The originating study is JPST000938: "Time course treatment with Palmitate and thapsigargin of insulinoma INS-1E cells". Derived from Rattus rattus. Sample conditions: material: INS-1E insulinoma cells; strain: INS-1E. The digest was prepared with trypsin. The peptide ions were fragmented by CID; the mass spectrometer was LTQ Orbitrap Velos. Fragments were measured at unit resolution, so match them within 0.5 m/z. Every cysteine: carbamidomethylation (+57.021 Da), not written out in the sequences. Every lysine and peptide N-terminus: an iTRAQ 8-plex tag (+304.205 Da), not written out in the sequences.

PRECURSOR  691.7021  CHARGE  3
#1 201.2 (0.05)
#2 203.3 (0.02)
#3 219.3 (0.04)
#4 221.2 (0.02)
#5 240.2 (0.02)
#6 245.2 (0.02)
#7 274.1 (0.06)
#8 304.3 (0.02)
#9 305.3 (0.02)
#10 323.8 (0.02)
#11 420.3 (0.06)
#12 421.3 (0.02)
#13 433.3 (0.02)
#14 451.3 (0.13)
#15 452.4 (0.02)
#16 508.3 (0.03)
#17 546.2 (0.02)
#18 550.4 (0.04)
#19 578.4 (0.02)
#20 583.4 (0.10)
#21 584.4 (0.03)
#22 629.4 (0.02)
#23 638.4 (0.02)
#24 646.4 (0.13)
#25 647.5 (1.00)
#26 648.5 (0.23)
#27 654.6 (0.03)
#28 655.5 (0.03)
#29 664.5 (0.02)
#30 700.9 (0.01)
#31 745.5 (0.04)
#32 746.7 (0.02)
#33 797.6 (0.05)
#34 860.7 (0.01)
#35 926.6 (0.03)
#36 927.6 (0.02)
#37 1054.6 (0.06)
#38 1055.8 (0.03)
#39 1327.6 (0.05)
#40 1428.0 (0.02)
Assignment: DYVDEQTGDVPVK - 0.99
Modifications: only the fixed ones | Calculated mass: 2072.0887 Da | Error: -2.0 ppm | Bonds covered: 9 of 12 | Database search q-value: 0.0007 | Stretches of unproven order: V3-D4, T7-D9
Matched peaks:
#1 201.2 (0.05) [unknown]
#2 203.3 (0.02) [unknown]
#3 219.3 (0.04) [unknown]
#4 221.2 (0.02) [unknown]
#5 240.2 (0.02) [unknown]
#6 245.2 (0.02) [unknown]
#7 274.1 (0.06) [unknown]
#8 304.3 (0.02) [unknown]
#9 305.3 (0.02) [unknown]
#10 323.8 (0.02) [unknown]
#11 420.3 (0.06) [b1]
#12 421.3 (0.02) [b1 M+1]
#13 433.3 (0.02) [y1-H2O]
#14 451.3 (0.13) [y1]
#15 452.4 (0.02) [y1 M+1]
#16 508.3 (0.03) [unknown]
#17 546.2 (0.02) [unknown]
#18 550.4 (0.04) [y2]
#19 578.4 (0.02) [unknown]
#20 583.4 (0.10) [b2]
#21 584.4 (0.03) [b2 M+1]
#22 629.4 (0.02) [unknown]
#23 638.4 (0.02) [unknown]
#24 646.4 (0.13) [unknown]
#25 647.5 (1.00) [y3]
#26 648.5 (0.23) [y3 M+1]
#27 654.6 (0.03) [unknown]
#28 655.5 (0.03) [unknown]
#29 664.5 (0.02) [unknown]
#30 700.9 (0.01) [unknown]
#31 745.5 (0.04) [unknown]
#32 746.7 (0.02) [unknown]
#33 797.6 (0.05) [b4]
#34 860.7 (0.01) [unknown]
#35 926.6 (0.03) [b5]
#36 927.6 (0.02) [unknown]
#37 1054.6 (0.06) [b6]
#38 1055.8 (0.03) [b6 M+1]
#39 1327.6 (0.05) [b9]
#40 1428.0 (0.02) [unknown]